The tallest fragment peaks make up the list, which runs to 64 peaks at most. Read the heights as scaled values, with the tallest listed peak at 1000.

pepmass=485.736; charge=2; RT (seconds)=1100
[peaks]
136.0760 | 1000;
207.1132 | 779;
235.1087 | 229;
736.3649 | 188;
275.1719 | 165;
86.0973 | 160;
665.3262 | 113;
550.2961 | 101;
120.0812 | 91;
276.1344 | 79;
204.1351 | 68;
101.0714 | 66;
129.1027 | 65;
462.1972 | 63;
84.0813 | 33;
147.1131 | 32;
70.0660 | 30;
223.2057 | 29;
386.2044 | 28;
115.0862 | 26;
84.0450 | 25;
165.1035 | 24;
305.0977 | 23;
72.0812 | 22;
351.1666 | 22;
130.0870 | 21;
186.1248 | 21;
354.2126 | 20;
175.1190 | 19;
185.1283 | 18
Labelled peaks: 147.1131 = y1 | 204.1351 = y2 | 275.1719 = y3 | 550.2961 = y5 | 665.3262 = y6 | 736.3649 = y7 | 235.1087 = b2 | 129.1027 = y1-H2O | 130.0870 = y1-NH3 | 186.1248 = y2-H2O | 386.2044 = y4-NH3 | 207.1132 = a2 | 276.1344 = internal-FQ | 462.1972 = internal-ADFQ | 84.0450 = imm. Q-NH3 | 84.0813 = imm. K-NH3 | 101.0714 = imm. Q | 120.0812 = imm. F | 136.0760 = imm. Y
Peptide call: AYADFQAGK
Est. probability: 99%
PTMs: none; Monoisotopic mass: 969.4556 Da; Explained intensity: 89%; Bond coverage: 6 of 8; Protein's organism: Sordaria macrospora; Order not shown by the fragments: A1-Y2, F5-Q6

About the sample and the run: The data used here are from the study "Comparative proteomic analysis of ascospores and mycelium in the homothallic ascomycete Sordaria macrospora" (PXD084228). Taxon: Sordaria macrospora. Sample conditions: genotype: wild type; medium: SWG medium. Protein digestion was performed with trypsin. Instrument: Q Exactive HF; fragmentation: HCD.